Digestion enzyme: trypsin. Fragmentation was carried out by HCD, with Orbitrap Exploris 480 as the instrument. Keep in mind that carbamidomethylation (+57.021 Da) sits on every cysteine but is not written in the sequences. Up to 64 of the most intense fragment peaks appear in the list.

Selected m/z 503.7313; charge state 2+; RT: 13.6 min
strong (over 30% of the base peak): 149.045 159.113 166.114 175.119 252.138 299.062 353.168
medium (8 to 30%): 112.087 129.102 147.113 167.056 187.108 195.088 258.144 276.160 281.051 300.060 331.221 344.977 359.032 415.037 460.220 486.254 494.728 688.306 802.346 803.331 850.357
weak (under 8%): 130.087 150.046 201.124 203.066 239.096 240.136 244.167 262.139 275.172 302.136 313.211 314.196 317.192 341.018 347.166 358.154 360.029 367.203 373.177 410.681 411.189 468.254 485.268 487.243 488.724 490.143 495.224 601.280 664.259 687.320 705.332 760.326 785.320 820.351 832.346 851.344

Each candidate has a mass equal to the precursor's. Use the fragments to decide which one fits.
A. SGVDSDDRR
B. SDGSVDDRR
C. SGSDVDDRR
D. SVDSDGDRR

Answer: D

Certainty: 98%
Peaks accounted for: 159.11 -> a(2), 353.17 -> y(6)++, 252.14 -> y(4)++, 175.12 -> y(1), 803.33 -> y(7)-NH3, 331.22 -> y(2), 187.11 -> b(2), 112.09 -> imm(R-NH3), 688.31 -> y(6)-NH3, 494.73 -> parent-H2O++, 460.22 -> y(8)++, 802.35 -> y(7)-H2O, 313.21 -> y(2)-H2O, 410.68 -> y(7)++, 302.14 -> b(3), 495.22 -> parent-NH3++, 820.35 -> y(7), 687.32 -> y(6)-H2O, 314.20 -> y(2)-NH3, 832.35 -> b(8), 705.33 -> y(6), 203.07 -> internal-DS